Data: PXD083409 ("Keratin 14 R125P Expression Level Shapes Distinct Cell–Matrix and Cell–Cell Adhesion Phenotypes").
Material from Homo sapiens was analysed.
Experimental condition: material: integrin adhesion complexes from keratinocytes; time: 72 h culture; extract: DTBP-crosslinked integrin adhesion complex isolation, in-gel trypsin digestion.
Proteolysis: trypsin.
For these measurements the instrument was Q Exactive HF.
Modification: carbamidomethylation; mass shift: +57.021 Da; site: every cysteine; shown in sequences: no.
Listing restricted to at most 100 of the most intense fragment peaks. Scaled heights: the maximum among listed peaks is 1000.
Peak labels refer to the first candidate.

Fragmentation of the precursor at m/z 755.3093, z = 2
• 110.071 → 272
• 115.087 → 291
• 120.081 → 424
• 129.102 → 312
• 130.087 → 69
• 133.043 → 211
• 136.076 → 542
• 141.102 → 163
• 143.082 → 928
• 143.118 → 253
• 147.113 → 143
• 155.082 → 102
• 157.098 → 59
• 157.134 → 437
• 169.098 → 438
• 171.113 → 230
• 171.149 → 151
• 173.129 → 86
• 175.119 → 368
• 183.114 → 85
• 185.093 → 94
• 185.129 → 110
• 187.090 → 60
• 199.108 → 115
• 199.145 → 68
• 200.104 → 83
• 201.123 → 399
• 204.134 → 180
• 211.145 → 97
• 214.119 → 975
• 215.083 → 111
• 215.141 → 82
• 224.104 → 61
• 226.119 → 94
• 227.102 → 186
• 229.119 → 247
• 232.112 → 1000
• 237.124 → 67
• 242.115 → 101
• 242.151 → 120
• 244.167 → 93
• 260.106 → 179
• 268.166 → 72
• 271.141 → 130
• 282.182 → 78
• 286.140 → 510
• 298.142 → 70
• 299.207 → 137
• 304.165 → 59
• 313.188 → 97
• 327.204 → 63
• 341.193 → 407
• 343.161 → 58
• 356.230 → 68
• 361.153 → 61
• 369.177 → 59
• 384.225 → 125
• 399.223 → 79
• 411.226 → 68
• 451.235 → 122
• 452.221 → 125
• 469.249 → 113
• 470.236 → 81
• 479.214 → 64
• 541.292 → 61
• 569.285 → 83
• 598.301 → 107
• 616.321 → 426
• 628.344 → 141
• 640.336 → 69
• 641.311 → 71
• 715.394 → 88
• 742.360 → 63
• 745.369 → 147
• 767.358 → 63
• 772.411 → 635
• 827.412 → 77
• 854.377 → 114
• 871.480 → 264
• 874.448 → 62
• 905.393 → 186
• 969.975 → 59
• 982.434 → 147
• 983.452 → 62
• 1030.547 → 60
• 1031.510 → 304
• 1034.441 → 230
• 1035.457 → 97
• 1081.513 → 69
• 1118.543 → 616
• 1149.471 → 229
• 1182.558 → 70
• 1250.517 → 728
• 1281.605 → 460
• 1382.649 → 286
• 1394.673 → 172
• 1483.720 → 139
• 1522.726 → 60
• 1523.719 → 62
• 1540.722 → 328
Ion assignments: y1 +R at 175.119, y2 +E at 304.165, y3 +F at 451.235, y4 +F at 598.301, y5 +F at 745.369, y6 +C at 905.393, y7 +E at 1034.441, y8 +D at 1149.471, y9 +T at 1250.517, b2 +CV at 260.106, b3 +T at 361.153, a1 at 133.043, a2 at 232.112, imm. F at 120.081
Peptide: CVTDECFFFER
Conf.: almost certain, 99%
Modified residues: only the fixed ones | Formula: C66H92N16O21S2 | Monoisotopic mass: 1508.6064 Da | Error: -1.6 ppm | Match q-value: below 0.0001 | From protein: Fibroblast growth factor 2 (FGF2, P09038) | Residues: 229-239 | Order not shown by the fragments: C1-V2